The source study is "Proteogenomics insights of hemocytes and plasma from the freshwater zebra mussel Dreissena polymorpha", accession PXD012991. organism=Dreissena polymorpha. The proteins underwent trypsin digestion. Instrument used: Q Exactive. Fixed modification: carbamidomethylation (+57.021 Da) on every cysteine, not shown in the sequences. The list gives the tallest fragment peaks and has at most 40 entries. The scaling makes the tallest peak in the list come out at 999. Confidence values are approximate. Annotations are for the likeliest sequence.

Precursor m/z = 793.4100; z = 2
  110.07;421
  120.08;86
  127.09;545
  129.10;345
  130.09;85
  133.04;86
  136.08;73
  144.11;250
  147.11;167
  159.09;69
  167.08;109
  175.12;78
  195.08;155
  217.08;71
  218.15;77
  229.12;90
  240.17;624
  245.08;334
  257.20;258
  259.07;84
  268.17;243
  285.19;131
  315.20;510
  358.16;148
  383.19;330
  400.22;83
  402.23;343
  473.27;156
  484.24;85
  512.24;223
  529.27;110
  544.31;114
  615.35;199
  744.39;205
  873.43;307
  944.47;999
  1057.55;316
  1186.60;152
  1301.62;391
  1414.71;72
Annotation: 147.11 = y1 +K | 218.15 = y2 +A | 315.20 = y3 +P | 402.23 = y4 +S | 473.27 = y5 +A | 544.31 = y6 +A | 615.35 = y7 +A | 744.39 = y8 +E | 873.43 = y9 +E | 944.47 = y10 +A | 1057.55 = y11 +I | 1186.60 = y12 +E | 1301.62 = y13 +D | 1414.71 = y14 +L | 285.19 = b2 +K[Carbamyl]L | 400.22 = b3 +D | 529.27 = b4 +E | 129.10 = y1-H2O | 130.09 = y1-NH3 | 268.17 = b2-NH3 | 383.19 = b3-NH3 | 512.24 = b4-NH3 | 144.11 = a1 | 257.20 = a2 | 217.08 = internal-DE-CO | 229.12 = internal-LD | 245.08 = internal-DE | 358.16 = internal-LDE
Plausible peptides:
- K[Carbamyl]LDEIAEEAAASPAK: 85%
- [Carbamyl]-KLDEIAEEAAASPAK: 5%
Positional isomers that this scan does not fully resolve.
Monoisotopic mass: 1584.7995 Da
Taxon: Dreissena polymorpha
Neutral mass: 1584.805 Da
Residues whose order the peaks leave open: none